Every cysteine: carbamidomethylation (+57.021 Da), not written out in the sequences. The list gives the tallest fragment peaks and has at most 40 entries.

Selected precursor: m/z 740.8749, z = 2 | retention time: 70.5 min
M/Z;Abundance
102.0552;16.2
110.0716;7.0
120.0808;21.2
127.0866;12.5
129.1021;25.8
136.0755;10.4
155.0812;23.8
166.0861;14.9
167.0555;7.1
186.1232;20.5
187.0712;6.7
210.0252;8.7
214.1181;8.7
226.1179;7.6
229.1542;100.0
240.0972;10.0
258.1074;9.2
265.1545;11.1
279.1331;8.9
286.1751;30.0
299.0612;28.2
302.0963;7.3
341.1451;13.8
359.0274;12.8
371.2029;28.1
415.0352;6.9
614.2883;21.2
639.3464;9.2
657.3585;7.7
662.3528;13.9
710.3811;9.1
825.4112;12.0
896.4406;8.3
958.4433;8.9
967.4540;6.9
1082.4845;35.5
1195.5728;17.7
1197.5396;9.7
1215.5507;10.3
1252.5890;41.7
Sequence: RVN[+0.9840]AGDQPGADLGPL
Match confidence: 90%
PTMs: deamidation on N3 | Elemental formula: C62H101N19O23 | Bonds covered: 6 of 14 | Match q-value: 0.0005 | Protein match: Methylmalonate-semialdehyde/malonate-semialdehyde dehydrogenase [acylating], mitochondrial (ALDH6A1, Q02252) | Protein positions: 344-358 | Species: Homo sapiens | Precursor neutral mass: 1479.735 Da | Order taken from the database: R1-N3, A4-D6, Q7-A10, P14-L15
Marked peaks: 127.0866 is int. PG-CO; 155.0812 is int. PG; 187.0712 is int. N[+0.9840]A; 226.1179 is int. QP; 229.1542 is y2; 286.1751 is y3; 341.1451 is int. DQP; 371.2029 is b3; 614.2883 is b6; 967.4540 is b10; 1082.4845 is b11; 1195.5728 is b12; 1252.5890 is b13

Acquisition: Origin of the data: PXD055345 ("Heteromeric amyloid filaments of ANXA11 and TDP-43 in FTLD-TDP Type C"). This one is from Homo sapiens. Recorded for this sample: material: prefrontal cortex, sarkosyl-insoluble filament extract; clinical group: FTLD-TDP type C; extract: sarkosyl-insoluble, chymotrypsin digest; fraction: 1. The proteins had been digested by chymotrypsin. MS instrument: Q Exactive Plus | fragmentation: HCD.